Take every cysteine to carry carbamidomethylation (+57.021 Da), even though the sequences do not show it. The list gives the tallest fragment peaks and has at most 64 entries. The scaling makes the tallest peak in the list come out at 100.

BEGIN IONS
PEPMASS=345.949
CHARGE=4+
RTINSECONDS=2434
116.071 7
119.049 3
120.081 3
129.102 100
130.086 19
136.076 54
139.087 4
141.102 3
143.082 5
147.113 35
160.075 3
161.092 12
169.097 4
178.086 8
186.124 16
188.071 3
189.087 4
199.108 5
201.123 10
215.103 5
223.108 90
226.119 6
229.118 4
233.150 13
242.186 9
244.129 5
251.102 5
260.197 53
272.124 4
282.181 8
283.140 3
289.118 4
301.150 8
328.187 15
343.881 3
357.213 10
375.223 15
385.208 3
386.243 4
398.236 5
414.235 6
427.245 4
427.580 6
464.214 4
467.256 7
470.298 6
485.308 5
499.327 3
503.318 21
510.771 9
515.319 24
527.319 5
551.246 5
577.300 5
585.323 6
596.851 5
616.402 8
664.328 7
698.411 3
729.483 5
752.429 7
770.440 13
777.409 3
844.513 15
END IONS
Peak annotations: 147.113 = y_1 +K, 260.197 = y_2 +L, 375.223 = y_3 +D, 503.318 = y_4 +K, 616.402 = y_5 +I, 729.483 = y_6 +L, 844.513 = y_7 +D, 515.319 = y_9²⁺ +GK, 343.881 = y_9³⁺, 596.851 = y_10²⁺ +Y, 398.236 = y_10³⁺, 427.245 = y_11³⁺ +S, 189.087 = b_2 +TS, 129.102 = y_1-H2O, 130.086 = y_1-NH3, 242.186 = y_2-H2O, 357.213 = y_3-H2O, 485.308 = y_4-H2O, 161.092 = a_2, 186.124 = internal GK, 201.123 = internal DL-CO, 223.108 = internal SY-CO, 229.118 = internal DL, 244.129 = internal KD, 251.102 = internal SY, 301.150 = internal GKD, 414.235 = internal GKDL, 464.214 = internal YGKD, 470.298 = internal KDLI, 136.076 = imm Y, 427.580 = y_11³⁺ M+1
Sequence: TSYGKDLIKDLK
Reliability: 99%
Elemental formula: C62H105N15O20
Theoretical neutral mass: 1379.7660 Da
Bonds covered: 10 of 11
From protein: Annexin A7 (ANXA7, P20073)
Species: Homo sapiens

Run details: Species: Homo sapiens. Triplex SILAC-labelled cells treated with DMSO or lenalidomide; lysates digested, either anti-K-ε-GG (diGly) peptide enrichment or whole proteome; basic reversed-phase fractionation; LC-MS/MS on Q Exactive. Conditions of this sample: extract: whole proteome; method: triplex SILAC (light/medium/heavy), basic reversed-phase fractionation, Q Exactive; silac mix: light DMSO, medium lenalidomide 1 uM, heavy lenalidomide 10 uM; fraction: 03. Digestion protease: trypsin. Dissociation method: HCD.